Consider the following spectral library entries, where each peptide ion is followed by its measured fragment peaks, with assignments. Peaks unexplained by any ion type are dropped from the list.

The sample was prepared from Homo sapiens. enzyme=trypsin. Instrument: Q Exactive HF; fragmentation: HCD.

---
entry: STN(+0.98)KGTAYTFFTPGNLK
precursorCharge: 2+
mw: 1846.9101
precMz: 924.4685
moz: [1416.717,1359.703,1302.613,1258.646,1187.610,1024.550,915.965,915.460,907.420,830.423,824.378,821.426,776.438,772.910,661.318,629.364,590.281,528.316,511.292,489.228,382.211,345.176,269.124,260.197,244.129,199.108,181.098,155.081,147.113,136.076,130.086,129.102]
rel: [426,107,105,234,236,299,195,147,161,220,120,82,150,157,109,277,93,999,143,74,102,75,122,85,545,186,155,85,225,178,150,623]
ion: ["y13","y12","b12-18","y11","y10","y9","precursor-18^2+ isotope","precursor-18^2+","b9-18","y15^2+","b8","y15-18^2+","y7","y14^2+","b7","y6","b6","y5","y5-17","b5","int PGNL","int TN(+0.98)K","int PGN","y2","int N(+0.98)K","int TP","int TP-18","int PG","y1","imm Y","y1-17","y1-18"]
Reliability: secure, 99%

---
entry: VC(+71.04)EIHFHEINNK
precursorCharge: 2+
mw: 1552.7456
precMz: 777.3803
moz: [1293.612,1280.647,1179.566,1151.614,1066.479,1038.506,1021.480,937.439,909.436,901.457,884.423,800.377,768.867,768.371,754.384,737.357,727.846,719.340,704.330,653.308,647.304,625.315,617.317,576.293,533.743,519.755,516.244,488.282,403.164,375.196,358.174,304.094,274.123,261.157,246.127,244.129,147.113,130.086,129.103,120.081,110.072]
rel: [204,232,411,291,587,919,180,249,148,498,148,424,474,289,523,207,496,201,141,373,193,243,202,189,236,139,134,227,710,382,214,133,417,333,307,135,314,252,999,191,567]
ion: ["b10","y10","b9","y9","b8","y8","y8-17","b7","a7","y7","y7-17","b6","precursor-17^2+","precursor-18^2+","y6","y6-17","y11^2+","y11-17^2+","b11^2+","b5","b10^2+","a5","y5","y9^2+","b8^2+","y8^2+","b4","y4","b3","y3","y3-17","int C(+71.04)E","b2","y2","a2","y2-17","y1","y1-17","y1-18","imm F","imm H"]
Reliability: probable, 90%

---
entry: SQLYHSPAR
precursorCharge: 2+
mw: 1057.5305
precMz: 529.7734
moz: [843.447,730.364,567.300,477.746,430.241,422.226,343.209,329.183,284.154,242.151,216.098,214.154,175.119,158.093,136.076,110.072,101.071,86.097,84.045]
rel: [228,288,358,46,234,92,85,183,103,73,539,50,413,57,122,221,64,999,120]
ion: ["y7","y6","y5","y8-17^2+","y4","y7^2+","y3","b3","y5^2+","int QL","b2","int QL-28","y1","y1-17","imm Y","imm H","imm Q","imm L/I","imm Q-17"]
Reliability: secure, 99%

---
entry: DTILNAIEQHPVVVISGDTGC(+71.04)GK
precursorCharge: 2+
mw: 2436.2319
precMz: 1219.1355
moz: [1995.014,1902.018,1880.939,1809.943,1696.834,1642.923,1567.791,1550.760,1529.850,1439.735,1430.766,1422.704,1421.718,1331.687,1302.677,1284.658,1210.617,1205.637,1135.577,1118.551,1106.559,1054.552,1007.484,998.506,998.000,908.415,905.460,870.469,795.330,741.421,724.385,708.298,628.331,611.304,610.324,557.288,536.251,443.253,435.202,378.181,330.169,312.155,299.171,228.135,204.134]
rel: [93,112,88,107,238,130,86,105,147,274,170,64,64,108,999,58,295,69,351,59,195,101,259,136,71,281,59,67,390,89,56,157,334,95,67,63,340,65,142,104,125,179,62,59,67]
ion: ["y19","b18","y18","y17","y16","b15","y15","y15-17","b14","y14","b13","y14-17","y14-18","b12","y13","y13-18","precursor-17^2+","y12","b10","b10-17","y11","y20^2+","y10","b9","y19^2+","y9","y17^2+","b8","y8","b7","b7-17","y7","b6","b6-17","b6-18","b5","y5","b4","y4","y3","b3","b3-18","int LNA","int LN","y2"]
Reliability: probable, 90%